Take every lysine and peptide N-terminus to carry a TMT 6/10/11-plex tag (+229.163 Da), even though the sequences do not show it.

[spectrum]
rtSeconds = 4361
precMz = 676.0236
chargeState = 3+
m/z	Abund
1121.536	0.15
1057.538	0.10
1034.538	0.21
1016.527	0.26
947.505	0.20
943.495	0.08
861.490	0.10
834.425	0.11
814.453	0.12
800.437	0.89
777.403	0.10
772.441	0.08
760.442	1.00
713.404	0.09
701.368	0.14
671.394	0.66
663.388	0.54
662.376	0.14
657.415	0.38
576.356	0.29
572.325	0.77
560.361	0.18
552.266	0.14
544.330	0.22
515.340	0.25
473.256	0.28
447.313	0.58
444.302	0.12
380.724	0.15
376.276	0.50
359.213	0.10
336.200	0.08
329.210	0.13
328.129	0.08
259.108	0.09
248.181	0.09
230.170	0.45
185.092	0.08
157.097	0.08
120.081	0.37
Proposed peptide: ENVVEFSMTPSEAK, 99%
Molecular formula: C83[13C]8H146N18[15N]2O29S
Theoretical neutral mass: 2025.0494 Da
Backbone bonds with an ion: 13 of 13
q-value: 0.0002
Protein: Armadillo repeat-containing protein 6 homolog (CG5721, Q7K486)
Precursor neutral mass: 2025.049 Da
Order taken from the database: none
Peak labels: 760.442 [y5], 800.437 [b5], 572.325 [b3], 671.394 [b4], 447.313 [y2], 663.388 [y4], 376.276 [y1], 230.170 [whole tag], 120.081 [Imm-F], 576.356 [y3], 473.256 [b2], 1016.527 [b7-H2O], 544.330 [a3], 1034.538 [b7], 947.505 [b6], 380.724 [y5^2], 834.425 [y13^2], 861.490 [y6], 777.403 [y12^2], 359.213 [b1], 185.092 [int PS], 772.441 [a5], 157.097 [int PS-CO]

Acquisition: The specimen is from Drosophila melanogaster. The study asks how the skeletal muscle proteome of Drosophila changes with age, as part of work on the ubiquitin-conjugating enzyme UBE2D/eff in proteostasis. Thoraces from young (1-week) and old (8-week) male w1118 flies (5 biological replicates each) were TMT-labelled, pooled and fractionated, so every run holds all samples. Recorded for this sample: run type: fraction series; strain: w1118; material: thorax (skeletal muscle), male; mixed conditions: age 1 week and 8 weeks; fraction: 11. Protease for the digest: trypsin. The instrument was Orbitrap Fusion, and the fragmentation method was HCD.